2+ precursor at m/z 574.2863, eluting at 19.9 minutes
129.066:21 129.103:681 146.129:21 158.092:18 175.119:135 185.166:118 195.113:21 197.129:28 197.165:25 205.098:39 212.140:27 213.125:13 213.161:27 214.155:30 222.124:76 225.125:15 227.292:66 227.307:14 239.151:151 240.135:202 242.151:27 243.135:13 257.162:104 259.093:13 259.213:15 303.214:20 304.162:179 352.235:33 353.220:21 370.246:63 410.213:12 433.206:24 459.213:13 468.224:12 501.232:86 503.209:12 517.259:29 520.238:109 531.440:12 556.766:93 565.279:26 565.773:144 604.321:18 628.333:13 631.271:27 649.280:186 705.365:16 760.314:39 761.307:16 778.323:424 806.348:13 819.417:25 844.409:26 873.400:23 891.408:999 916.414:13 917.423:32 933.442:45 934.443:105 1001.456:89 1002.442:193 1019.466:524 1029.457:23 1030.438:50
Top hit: KQIEESEER (highly likely)
Modified residues: none | Chemical formula: C46H78N14O20 | Monoisotopic mass: 1146.5517 Da | Error: +5.5 ppm | Matched intensity: 70% | Backbone bonds with an ion: 8 of 8 | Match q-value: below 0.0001 | Observed mass: 1146.558 Da
What each peak is:
129.066 21 ?
129.103 681 ?
146.129 21 ?
158.092 18 y1-NH3
175.119 135 y1
185.166 118 ?
195.113 21 ?
197.129 28 ?
197.165 25 ?
205.098 39 ?
212.140 27 ?
213.125 13 ?
213.161 27 ?
214.155 30 int(QI-CO)
222.124 76 ?
225.125 15 int(IE-H2O)
227.292 66 ?
227.307 14 ?
239.151 151 b2-H2O
240.135 202 b2-NH3
242.151 27 int(QI)
243.135 13 int(IE)
257.162 104 b2
259.093 13 int(EE)
259.213 15 ?
303.214 20 ?
304.162 179 y2
352.235 33 b3-H2O
353.220 21 b3-NH3
370.246 63 b3
410.213 12 ?
433.206 24 y3
459.213 13 int(IEES)
468.224 12 ?
501.232 86 y8-H2O++
503.209 12 y4-NH3
517.259 29 ?
520.238 109 y4
531.440 12 ?
556.766 93 ?
565.279 26 prec-H2O++
565.773 144 prec-NH3++
604.321 18 ?
628.333 13 b5
631.271 27 y5-H2O
649.280 186 y5
705.365 16 ?
760.314 39 y6-H2O
761.307 16 ?
778.323 424 y6
806.348 13 ?
819.417 25 ?
844.409 26 b7
873.400 23 y7-H2O
891.408 999 y7
916.414 13 ?
917.423 32 ?
933.442 45 ?
934.443 105 ?
1001.456 89 y8-H2O
1002.442 193 y8-NH3
1019.466 524 y8
1029.457 23 ?
1030.438 50 ?

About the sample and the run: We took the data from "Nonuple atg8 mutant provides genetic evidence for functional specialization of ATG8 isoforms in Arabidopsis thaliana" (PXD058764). Organism(s): Arabidopsis thaliana. Recorded for this sample: strain: Col-0; material: seedlings, 7-day-old; extract: streptavidin pull-down of biotinylated proteins, on-bead trypsin digest. Digested with trypsin. Acquisition details: instrument Orbitrap Exploris 480, fragmentation HCD.